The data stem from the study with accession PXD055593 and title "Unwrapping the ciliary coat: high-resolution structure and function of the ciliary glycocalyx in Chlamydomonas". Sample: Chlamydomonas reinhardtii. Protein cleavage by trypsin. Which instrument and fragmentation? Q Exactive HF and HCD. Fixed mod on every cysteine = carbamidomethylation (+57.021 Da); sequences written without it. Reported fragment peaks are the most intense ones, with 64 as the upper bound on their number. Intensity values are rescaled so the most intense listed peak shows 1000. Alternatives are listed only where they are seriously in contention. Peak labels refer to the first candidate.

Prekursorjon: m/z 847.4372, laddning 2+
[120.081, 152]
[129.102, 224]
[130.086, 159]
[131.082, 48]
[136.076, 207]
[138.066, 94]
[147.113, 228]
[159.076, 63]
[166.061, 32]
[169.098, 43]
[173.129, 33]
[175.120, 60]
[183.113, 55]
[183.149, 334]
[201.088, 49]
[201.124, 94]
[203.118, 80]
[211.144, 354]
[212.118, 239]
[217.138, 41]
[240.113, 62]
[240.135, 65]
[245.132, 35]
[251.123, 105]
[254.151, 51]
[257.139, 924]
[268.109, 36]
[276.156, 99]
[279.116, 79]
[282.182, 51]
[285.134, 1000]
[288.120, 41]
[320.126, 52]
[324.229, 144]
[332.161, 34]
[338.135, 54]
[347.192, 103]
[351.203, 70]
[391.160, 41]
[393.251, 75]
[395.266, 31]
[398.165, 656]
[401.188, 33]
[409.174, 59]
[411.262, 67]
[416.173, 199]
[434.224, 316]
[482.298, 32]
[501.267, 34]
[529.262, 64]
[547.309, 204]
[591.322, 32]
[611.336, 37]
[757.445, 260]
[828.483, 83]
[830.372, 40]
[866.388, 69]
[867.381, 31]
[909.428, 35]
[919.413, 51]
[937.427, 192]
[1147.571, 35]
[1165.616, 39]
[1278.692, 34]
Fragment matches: 147.113 = y1 +K, 276.156 = y2 +E, 347.192 = y3 +A, 434.224 = y4 +S, 547.309 = y5 +I, 757.445 = y7 +PI, 828.483 = y8 +A, 1165.616 = y11 +SSY, 1278.692 = y12 +L, 285.134 = b2 +HF, 416.173 = b3 +M, 529.262 = b4 +L, 866.388 = b7 +SSY, 937.427 = b8 +A, 1147.571 = b10 +PI, 129.102 = y1-18, 130.086 = y1-17, 398.165 = b3-18, 919.413 = b8-18, 257.139 = a2, 501.267 = a4, 909.428 = a8, 131.082 = internal-SA-28, 159.076 = internal-SA, 169.098 = internal-AP, 173.129 = internal-LS-28, 183.113 = internal-LS-18, 183.149 = internal-PI-28, 201.088 = internal-AE, 201.124 = internal-LS, 211.144 = internal-PI, 217.138 = internal-ML-28, 245.132 = internal-ML, 251.123 = internal-FM-28, 279.116 = internal-FM, 282.182 = internal-API, 288.120 = internal-SAE, 320.126 = internal-SSY-18, 324.229 = internal-PII, 332.161 = internal-YAP, 338.135 = internal-SSY, 395.266 = internal-APII, 409.174 = internal-SSYA, 411.262 = internal-PIIS, 482.298 = internal-PIISA, 611.336 = internal-PIISAE, 120.081 = immonium F, 136.076 = immonium Y
Plausible peptides:
* HFMLSSYAPIISAEK (99%)
Modifications: none; Monoisotopic mass: 1692.8545 Da; Intensity explained: 88%; Bonds covered: 10 of 14; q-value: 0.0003; Residues the ladder does not order: H1-F2, S5-Y7, P9-I10